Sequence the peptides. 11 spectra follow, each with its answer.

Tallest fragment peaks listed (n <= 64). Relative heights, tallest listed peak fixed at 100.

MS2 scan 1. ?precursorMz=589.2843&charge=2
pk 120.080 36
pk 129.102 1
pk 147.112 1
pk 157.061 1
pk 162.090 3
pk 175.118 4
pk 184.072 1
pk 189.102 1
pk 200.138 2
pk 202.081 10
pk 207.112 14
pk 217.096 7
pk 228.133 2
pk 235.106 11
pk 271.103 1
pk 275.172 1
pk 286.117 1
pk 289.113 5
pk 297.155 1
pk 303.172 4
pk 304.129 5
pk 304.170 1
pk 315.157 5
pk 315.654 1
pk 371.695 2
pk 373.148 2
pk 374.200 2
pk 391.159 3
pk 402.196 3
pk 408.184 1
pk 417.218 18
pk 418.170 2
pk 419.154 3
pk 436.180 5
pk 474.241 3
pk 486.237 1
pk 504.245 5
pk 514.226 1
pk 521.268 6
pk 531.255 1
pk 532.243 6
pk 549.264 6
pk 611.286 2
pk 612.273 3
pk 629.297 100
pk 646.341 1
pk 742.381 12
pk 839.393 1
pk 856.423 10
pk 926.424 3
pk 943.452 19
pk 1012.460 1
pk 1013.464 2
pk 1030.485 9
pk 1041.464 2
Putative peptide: FSSNLPDNGAR
Confidence: 99%
Interpreted peaks: 175.118 y1, 303.172 y3, 417.218 y4, 532.243 y5, 629.297 y6, 742.381 y7, 371.695 y7++, 856.423 y8, 943.452 y9, 1030.485 y10, 235.106 b2, 436.180 b4, 549.264 b5, 611.286 y6-H2O, 612.273 y6-NH3, 839.393 y8-NH3, 926.424 y9-NH3, 1013.464 y10-NH3, 217.096 b2-H2O, 304.129 b3-H2O, 418.170 b4-H2O, 419.154 b4-NH3, 531.255 b5-H2O, 207.112 a2, 408.184 a4, 521.268 a5, 184.072 internal-SN-H2O, 200.138 internal-NL-CO, 202.081 internal-SN, 228.133 internal-NL, 271.103 internal-SSN-H2O, 289.113 internal-SSN, 402.196 internal-SSNL, 120.080 imm(F)

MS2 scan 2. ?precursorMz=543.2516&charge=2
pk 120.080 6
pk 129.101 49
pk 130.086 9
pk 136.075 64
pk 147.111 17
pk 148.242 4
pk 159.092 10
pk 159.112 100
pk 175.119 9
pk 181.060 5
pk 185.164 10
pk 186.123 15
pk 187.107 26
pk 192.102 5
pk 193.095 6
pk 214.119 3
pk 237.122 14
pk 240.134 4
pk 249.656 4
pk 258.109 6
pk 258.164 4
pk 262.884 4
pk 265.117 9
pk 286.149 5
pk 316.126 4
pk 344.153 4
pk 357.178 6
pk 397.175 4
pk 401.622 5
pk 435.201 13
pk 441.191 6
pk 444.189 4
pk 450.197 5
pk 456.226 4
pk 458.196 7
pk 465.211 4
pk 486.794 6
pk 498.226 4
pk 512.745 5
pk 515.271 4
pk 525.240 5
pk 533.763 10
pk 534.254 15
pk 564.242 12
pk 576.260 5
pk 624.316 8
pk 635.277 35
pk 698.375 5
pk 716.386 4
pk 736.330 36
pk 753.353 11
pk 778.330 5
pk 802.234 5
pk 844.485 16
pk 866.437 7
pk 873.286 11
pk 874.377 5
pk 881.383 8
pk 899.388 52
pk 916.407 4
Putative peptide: SVYTAEC[+57.0215]QK
Confidence: 99%
Interpreted peaks: 147.111 y1, 435.201 y3, 564.242 y4, 635.277 y5, 736.330 y6, 899.388 y7, 450.197 y7++, 187.107 b2, 129.101 y1-H2O, 130.086 y1-NH3, 881.383 y7-H2O, 441.191 y7-H2O++, 159.112 a2, 237.122 internal-YT-CO, 265.117 internal-YT, 136.075 imm(Y)

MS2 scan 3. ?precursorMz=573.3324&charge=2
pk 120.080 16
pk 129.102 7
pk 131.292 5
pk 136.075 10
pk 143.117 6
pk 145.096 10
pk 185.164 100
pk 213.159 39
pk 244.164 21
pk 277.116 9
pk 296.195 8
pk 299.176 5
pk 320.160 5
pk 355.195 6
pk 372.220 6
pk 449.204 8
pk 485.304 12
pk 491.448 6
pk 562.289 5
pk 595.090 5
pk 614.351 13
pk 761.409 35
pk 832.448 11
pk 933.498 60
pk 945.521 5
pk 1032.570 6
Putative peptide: LVTAFELQPK
Confidence: 99%
Interpreted peaks: 244.164 y2, 372.220 y3, 485.304 y4, 614.351 y5, 761.409 y6, 832.448 y7, 933.498 y8, 1032.570 y9, 213.159 b2, 129.102 y1-H2O, 355.195 y3-NH3, 296.195 b3-H2O, 185.164 a2, 277.116 internal-FE, 320.160 internal-TAF, 120.080 imm(F)

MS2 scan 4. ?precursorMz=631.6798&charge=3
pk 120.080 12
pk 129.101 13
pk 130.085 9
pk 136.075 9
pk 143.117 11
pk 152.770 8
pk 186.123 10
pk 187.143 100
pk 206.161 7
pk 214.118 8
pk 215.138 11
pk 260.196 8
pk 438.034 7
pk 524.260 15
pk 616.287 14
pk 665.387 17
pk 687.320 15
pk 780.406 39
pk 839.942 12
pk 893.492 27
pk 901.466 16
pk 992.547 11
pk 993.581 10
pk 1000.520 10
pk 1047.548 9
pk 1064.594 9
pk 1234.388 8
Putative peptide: TISDKDGIAVIDLYELK
Confidence: 90%
Interpreted peaks: 260.196 y2, 665.387 y5, 780.406 y6, 893.492 y7, 992.547 y8, 839.942 y15++, 215.138 b2, 901.466 b9, 1000.520 b10, 129.101 y1-H2O, 130.085 y1-NH3, 187.143 a2, 136.075 imm(Y)

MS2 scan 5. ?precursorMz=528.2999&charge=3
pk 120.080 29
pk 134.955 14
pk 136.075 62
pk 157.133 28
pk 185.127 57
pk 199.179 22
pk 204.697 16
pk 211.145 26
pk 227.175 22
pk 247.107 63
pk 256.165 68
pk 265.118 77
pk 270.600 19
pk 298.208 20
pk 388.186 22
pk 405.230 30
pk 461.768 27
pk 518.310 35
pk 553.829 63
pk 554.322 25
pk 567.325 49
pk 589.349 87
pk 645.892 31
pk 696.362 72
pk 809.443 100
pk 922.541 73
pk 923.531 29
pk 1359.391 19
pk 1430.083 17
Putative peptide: EYLAALLLETYRK
Confidence: 99%
Interpreted peaks: 567.325 y4, 696.362 y5, 809.443 y6, 405.230 y6++, 922.541 y7, 461.768 y7++, 518.310 y8++, 553.829 y9++, 589.349 y10++, 645.892 y11++, 388.186 b3-H2O, 265.118 a2, 157.133 internal-LA-CO, 185.127 internal-LA, 199.179 internal-LL-CO, 227.175 internal-LL, 256.165 internal-LAA, 136.075 imm(Y)

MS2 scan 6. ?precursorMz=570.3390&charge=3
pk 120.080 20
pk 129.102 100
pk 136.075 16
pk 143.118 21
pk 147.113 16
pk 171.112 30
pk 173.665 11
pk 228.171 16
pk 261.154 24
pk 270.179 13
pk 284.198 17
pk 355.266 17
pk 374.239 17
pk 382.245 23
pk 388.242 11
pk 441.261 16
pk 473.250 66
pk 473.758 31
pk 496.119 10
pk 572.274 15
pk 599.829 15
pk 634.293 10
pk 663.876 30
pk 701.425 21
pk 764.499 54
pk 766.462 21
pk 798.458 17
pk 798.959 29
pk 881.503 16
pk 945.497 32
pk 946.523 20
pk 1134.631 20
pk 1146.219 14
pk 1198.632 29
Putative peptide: IGLVKPGVPM[+15.9949]DIVLNK
Confidence: 99%
Interpreted peaks: 147.113 y1, 261.154 y2, 374.239 y3, 701.425 y6, 945.497 y8, 473.250 y8++, 1198.632 y11, 599.829 y11++, 663.876 y12++, 798.458 y15++, 171.112 b2, 284.198 b3, 764.499 b8, 129.102 y1-H2O, 881.503 y8-CH4SO, 766.462 y15-CH4SO++, 143.118 a2, 228.171 internal-VK, 270.179 internal-GLV, 382.245 internal-VKPG, 572.274 internal-PM[+15.9949]DIV, 798.959 y15++ 13C

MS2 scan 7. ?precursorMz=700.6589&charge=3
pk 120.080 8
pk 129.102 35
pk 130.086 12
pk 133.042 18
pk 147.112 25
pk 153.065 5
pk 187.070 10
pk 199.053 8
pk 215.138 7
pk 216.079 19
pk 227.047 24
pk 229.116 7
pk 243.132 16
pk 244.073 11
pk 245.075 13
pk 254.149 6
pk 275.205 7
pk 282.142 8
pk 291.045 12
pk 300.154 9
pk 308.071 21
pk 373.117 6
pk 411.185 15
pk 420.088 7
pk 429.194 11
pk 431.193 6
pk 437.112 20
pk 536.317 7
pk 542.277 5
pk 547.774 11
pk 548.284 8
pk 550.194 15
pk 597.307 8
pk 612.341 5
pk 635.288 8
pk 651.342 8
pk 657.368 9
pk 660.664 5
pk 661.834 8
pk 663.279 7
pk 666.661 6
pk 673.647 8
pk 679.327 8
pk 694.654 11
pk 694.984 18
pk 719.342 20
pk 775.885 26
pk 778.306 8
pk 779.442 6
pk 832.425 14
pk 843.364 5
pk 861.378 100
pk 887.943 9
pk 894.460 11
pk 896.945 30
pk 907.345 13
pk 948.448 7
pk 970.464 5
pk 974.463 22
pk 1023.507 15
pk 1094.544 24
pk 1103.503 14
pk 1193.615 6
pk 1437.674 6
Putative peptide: C[+57.0215]M[+15.9949]ELIDEVAEDKDNFKK
Confidence: 99%
Interpreted peaks: 147.112 y1, 275.205 y2, 536.317 y4, 651.342 y5, 779.442 y6, 894.460 y7, 1023.507 y8, 1094.544 y9, 547.774 y9++, 1193.615 y10, 597.307 y10++, 661.834 y11++, 1437.674 y12, 719.342 y12++, 775.885 y13++, 832.425 y14++, 896.945 y15++, 970.464 y16++, 308.071 b2, 437.112 b3, 550.194 b4, 663.279 b5, 778.306 b6, 907.345 b7, 129.102 y1-H2O, 130.086 y1-NH3, 887.943 y15-H2O++, 244.073 b2-CH4SO, 373.117 b3-CH4SO, 133.042 a1, 635.288 a5, 694.654 prec-H2O+++, 694.984 prec-NH3+++, 215.138 internal-EL-CO, 229.116 internal-ID, 243.132 internal-EL, 245.075 internal-DE, 282.142 internal-EVA-H2O, 300.154 internal-EVA, 429.194 internal-EVAE, 120.080 imm(F)

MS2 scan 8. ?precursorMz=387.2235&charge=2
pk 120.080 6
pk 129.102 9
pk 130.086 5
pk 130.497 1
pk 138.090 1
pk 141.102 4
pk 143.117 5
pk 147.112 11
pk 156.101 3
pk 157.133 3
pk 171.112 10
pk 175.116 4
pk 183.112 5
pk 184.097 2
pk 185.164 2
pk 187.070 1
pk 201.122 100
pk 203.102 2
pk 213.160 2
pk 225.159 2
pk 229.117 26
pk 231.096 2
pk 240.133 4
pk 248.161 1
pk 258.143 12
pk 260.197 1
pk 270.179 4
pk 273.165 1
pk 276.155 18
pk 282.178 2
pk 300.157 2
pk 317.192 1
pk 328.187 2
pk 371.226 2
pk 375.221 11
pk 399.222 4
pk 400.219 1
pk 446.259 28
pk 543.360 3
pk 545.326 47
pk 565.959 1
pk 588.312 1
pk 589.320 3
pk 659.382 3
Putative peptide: DLVAVEK
Confidence: 95%
Interpreted peaks: 147.112 y1, 276.155 y2, 375.221 y3, 446.259 y4, 545.326 y5, 273.165 y5++, 229.117 b2, 328.187 b3, 399.222 b4, 129.102 y1-H2O, 130.086 y1-NH3, 258.143 y2-H2O, 201.122 a2, 371.226 a4, 143.117 internal-VA-CO, 171.112 internal-VA, 185.164 internal-LV-CO, 213.160 internal-LV, 270.179 internal-VAV, 300.157 internal-AVE

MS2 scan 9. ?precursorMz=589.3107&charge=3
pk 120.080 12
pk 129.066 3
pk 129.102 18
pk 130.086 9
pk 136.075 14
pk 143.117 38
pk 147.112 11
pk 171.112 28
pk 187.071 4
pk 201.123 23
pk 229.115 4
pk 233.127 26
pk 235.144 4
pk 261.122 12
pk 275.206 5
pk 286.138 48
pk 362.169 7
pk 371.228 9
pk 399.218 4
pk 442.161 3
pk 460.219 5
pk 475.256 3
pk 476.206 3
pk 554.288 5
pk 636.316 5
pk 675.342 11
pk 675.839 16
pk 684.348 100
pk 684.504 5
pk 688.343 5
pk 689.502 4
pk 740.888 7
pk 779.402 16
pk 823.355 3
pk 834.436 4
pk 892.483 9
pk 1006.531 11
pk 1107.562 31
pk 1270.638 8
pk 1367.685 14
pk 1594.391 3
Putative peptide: VADIPYTNINNEFKK
Confidence: 99%
Interpreted peaks: 147.112 y1, 275.206 y2, 779.402 y6, 892.483 y7, 1006.531 y8, 1107.562 y9, 554.288 y9++, 1270.638 y10, 1367.685 y11, 684.348 y11++, 740.888 y12++, 171.112 b2, 286.138 b3, 399.218 b4, 129.102 y1-H2O, 130.086 y1-NH3, 675.342 y11-H2O++, 675.839 y11-NH3++, 143.117 a2, 371.228 a4, 187.071 internal-AD, 201.123 internal-DI-CO, 229.115 internal-DI, 233.127 internal-PY-CO, 261.122 internal-PY, 362.169 internal-PYT, 120.080 imm(F), 136.075 imm(Y)

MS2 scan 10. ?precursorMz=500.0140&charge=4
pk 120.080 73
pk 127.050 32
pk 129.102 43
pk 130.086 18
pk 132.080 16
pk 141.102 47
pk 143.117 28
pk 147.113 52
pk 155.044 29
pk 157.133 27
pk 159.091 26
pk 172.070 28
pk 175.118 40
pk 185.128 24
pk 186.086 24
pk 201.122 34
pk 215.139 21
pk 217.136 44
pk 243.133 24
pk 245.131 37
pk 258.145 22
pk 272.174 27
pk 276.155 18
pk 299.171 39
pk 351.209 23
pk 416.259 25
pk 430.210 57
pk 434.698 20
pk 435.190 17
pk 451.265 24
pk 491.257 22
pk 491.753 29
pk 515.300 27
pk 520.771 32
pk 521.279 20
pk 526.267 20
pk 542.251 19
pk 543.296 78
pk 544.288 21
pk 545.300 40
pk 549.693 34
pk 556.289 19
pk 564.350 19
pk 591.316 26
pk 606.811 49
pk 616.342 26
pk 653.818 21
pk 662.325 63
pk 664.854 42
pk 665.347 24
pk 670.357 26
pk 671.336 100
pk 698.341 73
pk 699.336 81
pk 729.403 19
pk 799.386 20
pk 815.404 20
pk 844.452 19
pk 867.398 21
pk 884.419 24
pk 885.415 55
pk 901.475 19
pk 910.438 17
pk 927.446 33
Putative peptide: MIANLLETALQEKEHEK
Confidence: 99%
Interpreted peaks: 147.113 y1, 276.155 y2, 542.251 y4, 670.357 y5, 799.386 y6, 927.446 y7, 520.771 y8++, 556.289 y9++, 606.811 y10++, 671.336 y11++, 245.131 b2, 430.210 b4, 543.296 b5, 129.102 y1-H2O, 130.086 y1-NH3, 258.145 y2-H2O, 910.438 y7-NH3, 662.325 y11-H2O++, 526.267 b5-NH3, 217.136 a2, 515.300 a5, 299.171 internal-IAN

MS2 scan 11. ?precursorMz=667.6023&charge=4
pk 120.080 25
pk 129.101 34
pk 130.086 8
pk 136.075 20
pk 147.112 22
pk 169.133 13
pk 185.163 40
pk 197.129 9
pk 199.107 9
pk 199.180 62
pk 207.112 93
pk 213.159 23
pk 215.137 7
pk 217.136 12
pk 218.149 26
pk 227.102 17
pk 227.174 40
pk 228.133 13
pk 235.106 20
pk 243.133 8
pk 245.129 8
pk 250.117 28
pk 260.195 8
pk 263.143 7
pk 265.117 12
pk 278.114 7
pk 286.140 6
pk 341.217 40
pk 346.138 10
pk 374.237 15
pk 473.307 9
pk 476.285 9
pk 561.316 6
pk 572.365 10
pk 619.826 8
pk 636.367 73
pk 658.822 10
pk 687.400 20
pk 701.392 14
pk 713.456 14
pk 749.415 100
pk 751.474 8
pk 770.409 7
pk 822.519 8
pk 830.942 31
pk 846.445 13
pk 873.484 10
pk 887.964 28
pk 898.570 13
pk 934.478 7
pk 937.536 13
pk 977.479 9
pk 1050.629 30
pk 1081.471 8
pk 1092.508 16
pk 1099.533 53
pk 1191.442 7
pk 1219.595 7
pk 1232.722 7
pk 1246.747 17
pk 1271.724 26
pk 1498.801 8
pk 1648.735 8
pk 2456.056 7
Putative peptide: VLEYC[+57.0215]NEEQKQPVLDALQIHLK
Confidence: 90%
Interpreted peaks: 147.112 y1, 260.195 y2, 751.474 y6, 822.519 y7, 937.536 y8, 1050.629 y9, 1246.747 y11, 213.159 b2, 129.101 y1-H2O, 130.086 y1-NH3, 1219.595 y20-NH3++, 185.163 a2, 136.075 imm(Y)

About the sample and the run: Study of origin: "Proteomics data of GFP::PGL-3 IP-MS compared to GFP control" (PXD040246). The biological source of the sample is Caenorhabditis elegans. Experimental condition: material: embryos; treatment: heat stress (26 °C); extract: GFP-Trap immunoprecipitation. The digestion used trypsin. Instrument: Orbitrap Exploris 480; fragmentation: HCD.